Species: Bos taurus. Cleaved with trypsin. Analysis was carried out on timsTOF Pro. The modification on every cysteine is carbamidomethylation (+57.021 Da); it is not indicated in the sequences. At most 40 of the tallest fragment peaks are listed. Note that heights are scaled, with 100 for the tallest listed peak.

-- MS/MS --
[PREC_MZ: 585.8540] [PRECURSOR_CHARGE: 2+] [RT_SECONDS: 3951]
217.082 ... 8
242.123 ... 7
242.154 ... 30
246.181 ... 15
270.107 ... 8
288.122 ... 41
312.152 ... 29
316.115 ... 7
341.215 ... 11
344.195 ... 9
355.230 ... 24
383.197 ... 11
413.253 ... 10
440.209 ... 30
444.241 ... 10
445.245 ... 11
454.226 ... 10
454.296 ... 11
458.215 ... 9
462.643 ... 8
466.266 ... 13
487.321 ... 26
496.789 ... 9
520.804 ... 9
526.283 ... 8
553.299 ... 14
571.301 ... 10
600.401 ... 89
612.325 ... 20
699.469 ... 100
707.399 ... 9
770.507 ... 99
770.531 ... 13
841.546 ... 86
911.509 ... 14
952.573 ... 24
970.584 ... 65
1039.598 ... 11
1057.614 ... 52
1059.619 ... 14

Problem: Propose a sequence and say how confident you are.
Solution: LSEAAVLQIVK - 0.99

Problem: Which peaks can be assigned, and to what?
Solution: int SE 217.082, y2 246.181, b3-H2O 312.152, int VLQ 341.215, int LQI 355.230, b5-H2O 454.226, int VLQI 454.296, y4 487.321, y10-NH3²⁺ 520.804, b6-H2O 553.299, b6 571.301, y5 600.401, y6 699.469, y7 770.507, y8 841.546, y9-H2O 952.573, y9 970.584, y10-H2O 1039.598, y10 1057.614

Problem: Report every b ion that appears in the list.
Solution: b6.